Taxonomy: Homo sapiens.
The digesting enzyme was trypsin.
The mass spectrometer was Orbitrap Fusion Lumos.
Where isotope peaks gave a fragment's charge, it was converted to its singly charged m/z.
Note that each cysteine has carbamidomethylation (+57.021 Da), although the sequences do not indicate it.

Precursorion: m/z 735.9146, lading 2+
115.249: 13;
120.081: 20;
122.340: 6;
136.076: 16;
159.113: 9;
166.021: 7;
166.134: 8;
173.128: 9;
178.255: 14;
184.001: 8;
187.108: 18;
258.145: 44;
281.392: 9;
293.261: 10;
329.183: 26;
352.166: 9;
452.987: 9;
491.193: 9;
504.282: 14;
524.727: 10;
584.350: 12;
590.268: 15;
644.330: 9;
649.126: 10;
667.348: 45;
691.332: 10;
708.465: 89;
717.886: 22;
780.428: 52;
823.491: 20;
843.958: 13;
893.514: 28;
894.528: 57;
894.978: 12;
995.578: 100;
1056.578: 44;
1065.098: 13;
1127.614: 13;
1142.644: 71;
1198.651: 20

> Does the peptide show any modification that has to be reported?
Yes, the peptide carries a heavy SILAC label on R14.

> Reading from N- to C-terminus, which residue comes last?
R, that is, arginine.

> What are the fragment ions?
y6 (708.465); y7 (823.491); y8 (894.528); y9 (995.578); y10 (1142.644); b2 (187.108); b3 (258.145); b4 (329.183); a2 (159.113); imm. F (120.081)

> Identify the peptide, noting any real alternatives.
SVAAFTADPLSLLR[+10.0083]
Confidence: 0.99

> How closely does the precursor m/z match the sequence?
The expected m/z is 735.9132, making the error +2.0 ppm.

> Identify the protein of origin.
Arf-GAP with Rho-GAP domain, ANK repeat and PH domain-containing protein 1 (ARAP1, Q96P48), residues 1435 to 1448.

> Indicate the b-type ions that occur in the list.
b2, b3 and b4.

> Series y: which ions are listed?
y6, y7, y8, y9 and y10.